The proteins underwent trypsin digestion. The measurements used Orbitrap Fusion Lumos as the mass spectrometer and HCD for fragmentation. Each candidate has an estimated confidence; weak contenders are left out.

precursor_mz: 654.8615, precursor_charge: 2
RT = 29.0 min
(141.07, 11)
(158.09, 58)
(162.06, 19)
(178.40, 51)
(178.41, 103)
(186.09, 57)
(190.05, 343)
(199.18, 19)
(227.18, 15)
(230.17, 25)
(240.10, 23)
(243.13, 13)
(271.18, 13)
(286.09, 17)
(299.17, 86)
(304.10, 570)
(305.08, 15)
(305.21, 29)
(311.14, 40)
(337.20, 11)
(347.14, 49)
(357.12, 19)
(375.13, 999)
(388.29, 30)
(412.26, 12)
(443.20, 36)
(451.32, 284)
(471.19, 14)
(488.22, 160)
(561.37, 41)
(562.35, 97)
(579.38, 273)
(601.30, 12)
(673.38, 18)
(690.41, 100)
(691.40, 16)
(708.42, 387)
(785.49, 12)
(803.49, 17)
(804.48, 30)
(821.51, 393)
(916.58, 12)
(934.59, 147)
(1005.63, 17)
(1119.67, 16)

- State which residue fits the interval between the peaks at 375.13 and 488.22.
  It works out to 113.09, which fits leucine or isoleucine (L/I) (residue mass 113.08).

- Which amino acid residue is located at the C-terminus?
  That is lysine (K).

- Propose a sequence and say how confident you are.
  (+42.01)-M(+15.99)NALLEQK(+304.21)
Confidence: secure, 99%

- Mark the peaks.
  451.32 is y1 +K(+304.21), 579.38 is y2 +Q, 708.42 is y3 +E, 821.51 is y4 +L, 934.59 is y5 +L, 1005.63 is y6 +A, 1119.67 is y7 +N, 190.05 is b1 +(+42.01)-M(+15.99), 304.10 is b2 +N, 375.13 is b3 +A, 488.22 is b4 +L, 601.30 is b5 +L, 561.37 is y2-H2O, 562.35 is y2-NH3, 690.41 is y3-H2O, 691.40 is y3-NH3, 803.49 is y4-H2O, 804.48 is y4-NH3, 916.58 is y5-H2O, 240.10 is b2-CH4SO, 286.09 is b2-H2O, 311.14 is b3-CH4SO, 357.12 is b3-H2O, 471.19 is b4-NH3, 162.06 is a1, 347.14 is a3, 158.09 is int NA-CO, 186.09 is int NA, 199.18 is int LL-CO, 227.18 is int LL, 243.13 is int LE, 299.17 is int NAL, 412.26 is int NALL, 305.21 is cleaved tag